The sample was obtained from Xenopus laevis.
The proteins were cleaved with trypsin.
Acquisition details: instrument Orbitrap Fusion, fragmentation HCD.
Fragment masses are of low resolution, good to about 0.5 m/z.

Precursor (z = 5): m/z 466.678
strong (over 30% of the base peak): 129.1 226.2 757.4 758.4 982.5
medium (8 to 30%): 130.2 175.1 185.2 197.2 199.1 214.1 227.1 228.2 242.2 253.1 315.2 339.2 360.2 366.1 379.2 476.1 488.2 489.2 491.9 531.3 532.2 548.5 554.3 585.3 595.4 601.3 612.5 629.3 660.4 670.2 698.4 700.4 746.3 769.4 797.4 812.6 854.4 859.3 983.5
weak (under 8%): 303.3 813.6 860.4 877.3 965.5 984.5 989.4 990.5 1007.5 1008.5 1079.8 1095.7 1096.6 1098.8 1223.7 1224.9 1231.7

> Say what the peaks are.
y2 +RK = 303.3 | y4 +VE = 531.3 | y5 +E = 660.4 | y6 +P = 757.4 | y6(2+) = 379.2 | y8 +PK = 982.5 | y8(2+) = 491.9 | y9 +L = 1095.7 | y9(2+) = 548.5 | y10 +K = 1223.7 | y10(2+) = 612.5 | y13(2+) +SLI = 769.4 | y14(2+) +S = 812.6 | b10(2+) = 554.3 | y1-18 = 129.1 | y6 M+1 = 758.4 | y8 M+1 = 983.5 | y9 M+1 = 1096.6

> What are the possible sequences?
VQIDHISSLIKLPKPEVERK
Match probability: 99%
Other candidates: nothing close

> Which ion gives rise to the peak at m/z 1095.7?
Identity of m/z 1095.7: y9 - the last 9 residues (LPKPEVERK), charge 1+.

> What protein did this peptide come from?
PCI domain-containing protein (psmd11.L, A0A974BWF1), residues 345 to 364; it is shared, with other genes numbering 1.

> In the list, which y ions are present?
y2, y4, y5, y6, y8, y9, y10, y13 and y14.